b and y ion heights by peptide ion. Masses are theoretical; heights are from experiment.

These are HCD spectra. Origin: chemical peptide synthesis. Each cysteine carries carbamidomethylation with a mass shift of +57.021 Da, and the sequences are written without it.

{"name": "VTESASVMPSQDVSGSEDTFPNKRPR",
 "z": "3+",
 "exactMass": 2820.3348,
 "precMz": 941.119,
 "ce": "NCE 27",
 "mass_to_charge": [201.123, 330.166, 417.198, 488.235, 508.293, 575.267, 674.336, 745.871, 795.405, 805.376, 852.919, 902.429, 960.464, 1008.990, 1015.580, 1074.511, 1124.045, 1167.561, 1203.079, 1246.595, 1311.117, 1361.641],
 "rel_int": [70, 20, 30, 30, 20, 30, 30, 20, 60, 30, 20, 20, 40, 999, 50, 789, 240, 480, 180, 180, 110, 20],
 "ann": ["b2", "b3", "b4", "b5", "y8++", "b6", "b7", "y13++", "y14++", "b8", "y15++", "b9", "y17++", "y18++", "y8", "y19++", "y20++", "y21++", "y22++", "y23++", "y24++", "y25++"]}

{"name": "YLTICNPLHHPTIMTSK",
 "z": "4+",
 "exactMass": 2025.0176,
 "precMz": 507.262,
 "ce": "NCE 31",
 "mass_to_charge": [147.113, 234.145, 277.155, 335.193, 378.202, 389.212, 421.229, 457.742, 466.233, 512.587, 526.271, 550.281, 579.317, 582.813, 583.964, 621.659, 631.340, 680.365, 688.361, 765.360, 768.377, 777.417, 824.919, 875.442, 914.476, 1051.535, 1261.672],
 "rel_int": [110, 170, 270, 130, 60, 230, 100, 110, 140, 50, 250, 70, 80, 70, 140, 30, 509, 140, 240, 30, 999, 509, 160, 50, 230, 120, 50],
 "ann": ["y1", "y2", "b2", "y3", "b3", "y7++", "y11+++", "y8++", "y4", "y13+++", "y9++", "y14+++", "y5", "y10++", "y15+++", "y16+++", "y11++", "y6", "y12++", "b6", "y13++", "y7", "y14++", "y15++", "y8", "y9", "y11"]}

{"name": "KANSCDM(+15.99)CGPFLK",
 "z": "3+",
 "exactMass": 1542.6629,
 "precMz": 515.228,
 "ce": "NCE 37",
 "mass_to_charge": [147.113, 200.139, 252.663, 260.197, 314.182, 338.640, 361.189, 401.214, 407.265, 412.157, 504.318, 561.245, 561.340, 676.272, 721.370, 823.307, 868.406, 983.432, 1040.359],
 "rel_int": [910, 167, 115, 576, 179, 64, 38, 179, 128, 77, 487, 167, 769, 999, 551, 64, 64, 38, 64],
 "ann": ["y1", "b2", "y4++", "y2", "b3", "b6++", "y6++", "b4", "y3", "b7++", "y4", "b5", "y5", "b6", "y6", "b7", "y7", "y8", "b9"]}

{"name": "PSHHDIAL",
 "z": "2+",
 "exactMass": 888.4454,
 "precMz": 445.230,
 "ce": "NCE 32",
 "mass_to_charge": [132.102, 185.092, 203.139, 230.109, 287.622, 322.151, 344.164, 379.683, 459.210, 568.309, 574.237, 687.321, 705.368, 758.358, 792.400],
 "rel_int": [230, 20, 170, 30, 999, 60, 270, 130, 60, 40, 649, 140, 20, 70, 30],
 "ann": ["y1", "b2", "y2", "b4++", "b5++", "b3", "b6++", "b7++", "b4", "y5", "b5", "b6", "y6", "b7", "y7"]}

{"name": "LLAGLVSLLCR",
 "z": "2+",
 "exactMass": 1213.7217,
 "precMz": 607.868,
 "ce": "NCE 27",
 "mass_to_charge": [175.119, 227.175, 298.213, 335.150, 355.234, 448.234, 468.318, 494.784, 551.326, 561.318, 567.386, 648.350, 654.419, 747.418, 767.503, 860.502, 917.524, 988.561, 1101.645],
 "rel_int": [20, 410, 80, 50, 170, 80, 100, 40, 20, 110, 60, 629, 20, 589, 10, 130, 410, 999, 40],
 "ann": ["y1", "b2", "b3", "y2", "b4", "y3", "b5", "y9++", "y10++", "y4", "b6", "y5", "b7", "y6", "b8", "y7", "y8", "y9", "y10"]}

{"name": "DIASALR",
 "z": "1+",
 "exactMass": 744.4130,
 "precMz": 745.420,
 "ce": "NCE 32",
 "mass_to_charge": [175.119, 229.118, 300.155, 387.187, 458.225, 630.393],
 "rel_int": [979, 210, 270, 170, 190, 999],
 "ann": ["y1", "b2", "b3", "b4", "b5", "y6"]}

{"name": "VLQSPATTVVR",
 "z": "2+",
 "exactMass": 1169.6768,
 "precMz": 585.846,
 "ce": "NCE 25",
 "mass_to_charge": [175.119, 213.160, 274.187, 341.218, 372.224, 373.256, 415.740, 428.250, 474.303, 479.769, 536.311, 575.351, 646.388, 743.441, 830.473, 958.532, 1071.616],
 "rel_int": [40, 390, 40, 360, 200, 30, 30, 220, 80, 340, 100, 70, 50, 999, 879, 480, 10],
 "ann": ["y1", "b2", "y2", "b3", "y7++", "y3", "y8++", "b4", "y4", "y9++", "y10++", "y5", "y6", "y7", "y8", "y9", "y10"]}

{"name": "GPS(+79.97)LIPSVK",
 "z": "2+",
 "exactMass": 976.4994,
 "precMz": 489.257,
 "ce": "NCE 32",
 "mass_to_charge": [147.113, 155.081, 246.181, 272.179, 322.080, 333.213, 430.266, 435.164, 460.746, 543.350, 548.248, 656.434, 823.432],
 "rel_int": [120, 140, 80, 20, 110, 70, 999, 30, 70, 300, 20, 100, 40],
 "ann": ["y1", "b2", "y2", "y5++", "b3", "y3", "y4", "b4", "y8++", "y5", "b5", "y6", "y7"]}

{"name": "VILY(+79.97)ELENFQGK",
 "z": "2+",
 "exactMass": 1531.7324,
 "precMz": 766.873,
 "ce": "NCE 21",
 "mass_to_charge": [147.113, 204.134, 213.160, 326.244, 332.193, 479.261, 569.273, 593.304, 660.797, 698.316, 717.339, 722.347, 811.400, 835.431, 940.443, 964.473, 1054.486, 1201.554, 1207.503, 1320.587, 1329.613, 1386.634],
 "rel_int": [30, 260, 290, 110, 100, 90, 120, 220, 999, 110, 100, 230, 130, 120, 140, 140, 60, 90, 260, 320, 150, 20],
 "ann": ["y1", "y2", "b2", "b3", "y3", "y4", "b4", "y5", "y10++", "b5", "y11++", "y6", "b6", "y7", "b7", "y8", "b8", "b9", "y9", "y10", "b10", "b11"]}